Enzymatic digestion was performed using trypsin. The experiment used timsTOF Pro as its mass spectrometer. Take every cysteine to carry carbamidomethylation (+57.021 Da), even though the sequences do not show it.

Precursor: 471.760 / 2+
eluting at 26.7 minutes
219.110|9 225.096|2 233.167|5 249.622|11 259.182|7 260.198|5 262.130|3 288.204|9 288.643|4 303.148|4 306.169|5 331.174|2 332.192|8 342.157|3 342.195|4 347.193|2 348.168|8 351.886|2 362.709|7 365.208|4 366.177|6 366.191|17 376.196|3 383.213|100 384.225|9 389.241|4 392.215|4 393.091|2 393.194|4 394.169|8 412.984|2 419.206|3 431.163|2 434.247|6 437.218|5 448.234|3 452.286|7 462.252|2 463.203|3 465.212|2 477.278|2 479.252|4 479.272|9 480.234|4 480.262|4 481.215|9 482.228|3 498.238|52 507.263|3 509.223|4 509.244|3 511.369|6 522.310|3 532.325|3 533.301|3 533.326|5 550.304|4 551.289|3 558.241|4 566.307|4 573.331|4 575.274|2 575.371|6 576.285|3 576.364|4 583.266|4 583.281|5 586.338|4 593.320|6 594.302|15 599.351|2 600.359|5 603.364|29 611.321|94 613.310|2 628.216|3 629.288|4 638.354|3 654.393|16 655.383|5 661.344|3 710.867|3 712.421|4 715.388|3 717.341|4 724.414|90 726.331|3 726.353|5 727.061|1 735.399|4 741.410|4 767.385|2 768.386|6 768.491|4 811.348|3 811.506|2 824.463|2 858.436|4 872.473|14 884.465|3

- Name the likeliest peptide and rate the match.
  AFLLDHAR
Conf.: 0.90

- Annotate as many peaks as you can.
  {"383.213": "y(3)+", "611.321": "y(5)+", "724.414": "y(6)+", "498.238": "y(4)+", "366.191": "y(3)-NH3+", "594.302": "y(5)-NH3+", "249.622": "y(4)++", "481.215": "y(4)-NH3+", "219.110": "b(2)+", "332.192": "b(3)+", "362.709": "y(6)++", "593.320": "y(5)-H2O+", "366.177": "internal LDH", "768.386": "b(7)+", "306.169": "y(5)++", "480.234": "y(4)-H2O+"}